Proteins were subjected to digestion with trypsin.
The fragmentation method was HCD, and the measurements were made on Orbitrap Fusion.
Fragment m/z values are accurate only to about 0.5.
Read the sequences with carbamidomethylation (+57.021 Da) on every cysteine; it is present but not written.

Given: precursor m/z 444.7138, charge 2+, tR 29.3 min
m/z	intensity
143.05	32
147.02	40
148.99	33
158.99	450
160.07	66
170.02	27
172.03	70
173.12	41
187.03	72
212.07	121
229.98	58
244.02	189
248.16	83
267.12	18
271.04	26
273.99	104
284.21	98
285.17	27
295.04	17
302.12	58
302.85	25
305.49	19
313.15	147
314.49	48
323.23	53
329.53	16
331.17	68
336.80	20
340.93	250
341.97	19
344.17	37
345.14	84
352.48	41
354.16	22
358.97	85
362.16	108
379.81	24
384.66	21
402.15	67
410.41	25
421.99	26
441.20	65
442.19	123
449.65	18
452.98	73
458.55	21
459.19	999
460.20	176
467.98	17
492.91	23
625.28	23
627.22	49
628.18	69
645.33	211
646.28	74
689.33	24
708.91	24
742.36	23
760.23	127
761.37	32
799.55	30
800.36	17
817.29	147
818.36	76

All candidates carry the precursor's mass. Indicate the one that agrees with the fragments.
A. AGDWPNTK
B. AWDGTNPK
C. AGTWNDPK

Option A. Number of matched b and y ions: 11 for A, 7 for B and 8 for C.

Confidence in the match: 99%
Labelled peaks:
147.02 y1
158.99 W immonium
244.02 b3
248.16 y2
344.17 y3-H2O
345.14 y3-NH3
362.16 y3
402.15 a4
441.20 y4-H2O
442.19 y4-NH3
459.19 y4
460.20 y4 M+1
627.22 y5-H2O
645.33 y5
646.28 y5 M+1
760.23 y6
761.37 y6 M+1
817.29 y7
818.36 y7 M+1